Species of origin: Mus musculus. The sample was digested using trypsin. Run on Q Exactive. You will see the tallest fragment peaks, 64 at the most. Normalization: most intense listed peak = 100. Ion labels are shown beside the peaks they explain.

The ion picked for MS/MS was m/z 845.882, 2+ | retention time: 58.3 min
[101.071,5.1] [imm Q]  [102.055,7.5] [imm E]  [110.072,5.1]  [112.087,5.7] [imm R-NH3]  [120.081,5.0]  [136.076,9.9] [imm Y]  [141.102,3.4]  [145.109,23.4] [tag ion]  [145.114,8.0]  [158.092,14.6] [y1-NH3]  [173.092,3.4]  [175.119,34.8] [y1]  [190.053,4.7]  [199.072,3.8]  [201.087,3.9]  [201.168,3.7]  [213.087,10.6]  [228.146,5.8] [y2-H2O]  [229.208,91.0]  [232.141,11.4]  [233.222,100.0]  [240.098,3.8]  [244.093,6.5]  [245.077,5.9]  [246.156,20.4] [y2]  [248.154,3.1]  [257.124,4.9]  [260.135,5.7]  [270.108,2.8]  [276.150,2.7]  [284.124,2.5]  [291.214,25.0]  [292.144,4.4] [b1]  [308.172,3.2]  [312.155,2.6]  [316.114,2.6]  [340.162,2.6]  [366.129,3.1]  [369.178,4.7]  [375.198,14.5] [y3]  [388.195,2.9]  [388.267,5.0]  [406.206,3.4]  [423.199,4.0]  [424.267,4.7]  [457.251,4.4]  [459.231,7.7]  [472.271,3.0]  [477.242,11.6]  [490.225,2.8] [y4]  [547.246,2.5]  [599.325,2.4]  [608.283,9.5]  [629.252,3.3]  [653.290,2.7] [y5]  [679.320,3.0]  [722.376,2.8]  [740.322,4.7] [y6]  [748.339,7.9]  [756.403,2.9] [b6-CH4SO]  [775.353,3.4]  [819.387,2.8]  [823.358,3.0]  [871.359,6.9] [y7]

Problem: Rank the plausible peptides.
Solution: (+144.10)-M(+15.99)LTAQDMSYDEAR
Confidence: 98%

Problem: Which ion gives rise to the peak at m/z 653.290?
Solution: It is y5 at m/z 653.290: the last 5 residues (YDEAR), charge 1+.

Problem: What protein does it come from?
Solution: Spectrin beta chain, non-erythrocytic 1 (Sptbn1, Q62261), residues 1295 to 1307.

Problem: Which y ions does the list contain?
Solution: y1, y2, y3, y4, y5, y6 and y7.

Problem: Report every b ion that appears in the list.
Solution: b1.